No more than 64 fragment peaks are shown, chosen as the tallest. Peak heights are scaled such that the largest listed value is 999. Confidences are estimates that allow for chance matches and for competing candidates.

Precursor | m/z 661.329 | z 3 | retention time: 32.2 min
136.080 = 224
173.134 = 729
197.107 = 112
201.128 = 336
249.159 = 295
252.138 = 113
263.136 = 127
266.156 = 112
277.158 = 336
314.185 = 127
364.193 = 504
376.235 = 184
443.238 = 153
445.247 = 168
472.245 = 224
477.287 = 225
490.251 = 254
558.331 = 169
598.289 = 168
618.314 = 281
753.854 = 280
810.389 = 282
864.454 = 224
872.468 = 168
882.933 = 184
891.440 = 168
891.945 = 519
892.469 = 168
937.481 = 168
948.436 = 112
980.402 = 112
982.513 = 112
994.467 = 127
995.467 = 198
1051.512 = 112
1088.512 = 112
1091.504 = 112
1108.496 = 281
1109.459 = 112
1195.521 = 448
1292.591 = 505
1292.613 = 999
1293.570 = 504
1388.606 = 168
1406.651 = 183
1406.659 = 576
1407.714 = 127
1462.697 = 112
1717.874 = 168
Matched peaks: 136.080: imm. Y; 173.134: a2; 201.128: b2; 249.159: internal-YL-CO; 277.158: internal-YL; 364.193: b3; 376.235: internal-VYL; 472.245: y4-NH3; 477.287: b4; 558.331: b5-H2O; 598.289: y12^2; 618.314: y5; 882.933: y17-NH3^2; 891.440: y17^2; 937.481: y8; 994.467: y9; 1051.512: y10; 1091.504: y11-NH3; 1108.496: y11; 1195.521: y12; 1292.591: y13; 1388.606: y14-H2O; 1406.651: y14
Leading candidate: TVYLVNPSGGGGFDERGEK
Confidence in the match: almost certain
Mods: none; Theoretical neutral mass: 1980.9541 Da; Bond coverage: 11 of 18; Precursor neutral mass: 1980.965 Da; Order taken from the database: T1-V2, G12-D14, E15-K19

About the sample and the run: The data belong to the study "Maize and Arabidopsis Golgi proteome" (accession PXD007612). Species in the dataset: Arabidopsis thaliana and Zea mays. Sucrose-gradient flotation centrifugation of membranes, optional free-flow electrophoresis fractionation, acetone precipitation, overnight trypsin digestion; nanoLC on C18 ChromXP trap and analytical columns (120 min) coupled to a TripleTOF 5600 plus. Digestion protease: trypsin. MS/MS acquired on TripleTOF 5600.